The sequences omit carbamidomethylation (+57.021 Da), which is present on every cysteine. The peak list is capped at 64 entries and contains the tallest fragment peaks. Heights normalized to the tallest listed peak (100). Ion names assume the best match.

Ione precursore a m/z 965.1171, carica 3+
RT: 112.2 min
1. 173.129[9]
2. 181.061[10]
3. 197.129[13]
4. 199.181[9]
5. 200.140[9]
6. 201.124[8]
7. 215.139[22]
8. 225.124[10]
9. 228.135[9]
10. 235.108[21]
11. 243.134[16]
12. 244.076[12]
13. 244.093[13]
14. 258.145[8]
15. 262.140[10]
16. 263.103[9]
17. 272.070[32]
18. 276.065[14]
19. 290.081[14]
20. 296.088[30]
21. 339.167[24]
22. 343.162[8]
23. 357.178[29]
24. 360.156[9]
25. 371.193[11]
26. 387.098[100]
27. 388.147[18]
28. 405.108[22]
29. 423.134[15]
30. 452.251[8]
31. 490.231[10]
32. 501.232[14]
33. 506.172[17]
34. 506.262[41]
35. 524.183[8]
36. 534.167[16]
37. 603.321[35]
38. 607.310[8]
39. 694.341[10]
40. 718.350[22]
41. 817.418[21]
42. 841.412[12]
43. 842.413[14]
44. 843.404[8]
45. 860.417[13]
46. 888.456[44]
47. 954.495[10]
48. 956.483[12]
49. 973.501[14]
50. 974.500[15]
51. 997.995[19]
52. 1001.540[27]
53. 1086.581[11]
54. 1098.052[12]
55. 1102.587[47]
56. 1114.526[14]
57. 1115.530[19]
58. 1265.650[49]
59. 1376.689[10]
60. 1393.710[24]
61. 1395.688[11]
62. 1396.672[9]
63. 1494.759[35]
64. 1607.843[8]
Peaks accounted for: y5 603.321, y6 +D 718.350, y7 +V 817.418, y8 +A 888.456, y9 +L 1001.540, y10 +T 1102.587, y11 +Y 1265.650, y12 +Q 1393.710, y13 +T 1494.759, y14 +L 1607.843, y18^2+ 997.995, y20^2+ +SI 1098.052, b2 +EC 290.081, b3 +D 405.108, y2-18 258.145, y12-17 1376.689, b2-18 272.070, b3-18 387.098, b4-18 534.167, int SI-28 173.129, int LT-18 197.129, int SI 201.124, int LT 215.139, int FS 235.108, int NE 244.093, int DF 263.103, int CD 276.065, int NDL 343.162, int GTND 388.147, int CDF 423.134, int LTQY 506.262
Putative IDs:
- ECDFFSIGTNDLTQYTLAVDRGNEK	very strong, 99%
Molecular formula: C124H189N33O45S
Calculated mass: 2892.3236 Da
Precursor error: +2.0 ppm
Protein: Phosphoenolpyruvate-protein phosphotransferase (ptsP, D5RFR8)
Observed mass: 2892.329 Da
Stretches of unproven order: E1-C2, S6-I7, G8-D11, R21-K25

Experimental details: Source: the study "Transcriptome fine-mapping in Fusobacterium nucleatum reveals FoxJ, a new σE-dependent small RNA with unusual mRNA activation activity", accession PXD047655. Species of origin: Fusobacterium nucleatum subsp. nucleatum ATCC 23726. Conditions of this sample: strain: ATCC 23726; material: cells; genome: NZ_CP028109.1. Peptides were generated by digestion with trypsin. Instrument = Orbitrap Fusion; fragmentation = HCD.